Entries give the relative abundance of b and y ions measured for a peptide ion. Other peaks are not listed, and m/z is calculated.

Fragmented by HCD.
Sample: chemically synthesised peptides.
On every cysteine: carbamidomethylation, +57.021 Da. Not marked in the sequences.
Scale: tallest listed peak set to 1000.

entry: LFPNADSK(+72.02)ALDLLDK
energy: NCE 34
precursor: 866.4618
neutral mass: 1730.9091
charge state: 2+
mz, Height, assignment
147.113, 513, y1+
261.160, 256, b2+
262.140, 945, y2+
375.224, 427, y3+
488.308, 810, y4+
543.293, 53, b5+
603.335, 710, y5+
716.419, 563, y6+
736.386, 1000, y13++
787.456, 880, y7+
809.920, 86, y14++
987.572, 347, y8+
1074.604, 862, y9+
1189.631, 876, y10+
1260.668, 770, y11+
1357.700, 118, b12+
1374.711, 639, y12+
1471.764, 594, y13+

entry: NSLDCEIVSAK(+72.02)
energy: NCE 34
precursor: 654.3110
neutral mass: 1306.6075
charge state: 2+
mz, Height, assignment
202.082, 1000, b2+
315.166, 613, b3+
430.193, 117, b4+
718.398, 475, y6+

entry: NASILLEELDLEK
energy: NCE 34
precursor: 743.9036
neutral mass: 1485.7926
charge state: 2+
mz, Height, assignment
147.113, 377, y1+
186.087, 1000, b2+
273.119, 428, b3+
276.155, 129, y2+
386.203, 147, b4+
389.239, 384, y3+
499.287, 142, b5+
504.266, 347, y4+
617.350, 299, y5+
746.393, 285, y6+
875.436, 522, y7+
988.520, 802, y8+
1101.604, 832, y9+
1214.688, 310, y10+
1301.720, 315, y11+

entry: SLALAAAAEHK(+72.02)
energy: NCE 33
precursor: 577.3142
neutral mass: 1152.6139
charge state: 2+
mz, Height, assignment
110.071, 142, imm(H)
201.123, 20, b2+
219.134, 18, y1+
272.160, 665, b3+
356.193, 488, y2+
385.245, 21, b4+
456.282, 16, b5+
468.251, 7, b10++
485.235, 8, y3+
527.319, 75, b6+
556.273, 29, y4+
798.436, 102, b9+
882.468, 1000, y8+
935.495, 170, b10+
953.505, 396, y9+

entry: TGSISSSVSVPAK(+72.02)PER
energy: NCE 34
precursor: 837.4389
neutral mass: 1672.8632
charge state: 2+
mz, Height, assignment
159.076, 80, b2+
175.119, 231, y1+
246.108, 194, b3+
304.162, 11, y2+
359.193, 44, b4+
401.214, 222, y3+
446.225, 37, b5+
533.257, 20, b6+
601.330, 20, y4+
672.367, 23, y5+
769.420, 1000, y6+
868.489, 137, y7+
955.521, 570, y8+
1054.589, 197, y9+
1141.621, 241, y10+
1228.653, 283, y11+
1315.685, 469, y12+